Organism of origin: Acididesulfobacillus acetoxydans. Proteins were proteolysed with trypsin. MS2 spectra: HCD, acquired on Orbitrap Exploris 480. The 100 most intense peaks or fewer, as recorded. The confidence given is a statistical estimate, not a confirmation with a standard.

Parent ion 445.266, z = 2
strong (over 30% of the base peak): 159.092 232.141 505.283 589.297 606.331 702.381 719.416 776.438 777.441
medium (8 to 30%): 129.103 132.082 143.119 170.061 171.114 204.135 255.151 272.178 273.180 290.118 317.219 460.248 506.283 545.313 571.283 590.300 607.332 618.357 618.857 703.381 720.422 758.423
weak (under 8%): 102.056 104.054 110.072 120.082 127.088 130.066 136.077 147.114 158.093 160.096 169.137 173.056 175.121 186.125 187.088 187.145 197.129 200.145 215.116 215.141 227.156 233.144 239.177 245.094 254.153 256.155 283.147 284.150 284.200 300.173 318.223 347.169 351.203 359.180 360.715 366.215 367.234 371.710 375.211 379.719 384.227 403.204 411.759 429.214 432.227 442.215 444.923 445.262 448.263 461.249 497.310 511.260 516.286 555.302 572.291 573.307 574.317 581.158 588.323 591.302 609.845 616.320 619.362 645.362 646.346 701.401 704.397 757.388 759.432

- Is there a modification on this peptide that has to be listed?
  No, none.

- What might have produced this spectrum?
  * LGLTGMIGK (firm)

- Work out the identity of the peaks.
  104.054	immonium M
129.103	y1-H2O
143.119	a2
147.114	y1
171.114	b2
186.125	y2-H2O
187.145	internal LT-CO
197.129	internal LT-H2O
204.135	y2
215.141	internal LT
284.200	b3
290.118	internal TGM
317.219	y3
318.223	y3 isotope
351.203	y7-H2O++
359.180	internal GMIG
367.234	b4-H2O
379.719	y8-H2O++
403.204	internal LTGM
445.262	parent++
448.263	y4
505.283	y5
506.283	y5 isotope
545.313	a6
555.302	b6-H2O
573.307	b6
588.323	y6-H2O
606.331	y6
607.332	y6 isotope
701.401	y7-H2O
719.416	y7
720.422	y7 isotope
758.423	y8-H2O
759.432	y8-H2O isotope
776.438	y8
777.441	y8 isotope

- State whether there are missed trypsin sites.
  Missed cleavages: none.

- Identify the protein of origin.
  Fumarate hydratase (DEACI_0124, A0A8S0W1L4), residues 96 to 104.

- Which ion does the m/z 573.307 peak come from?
  m/z: 573.307 | Ion: b6 | Description: the first 6 residues (LGLTGM), charge 1+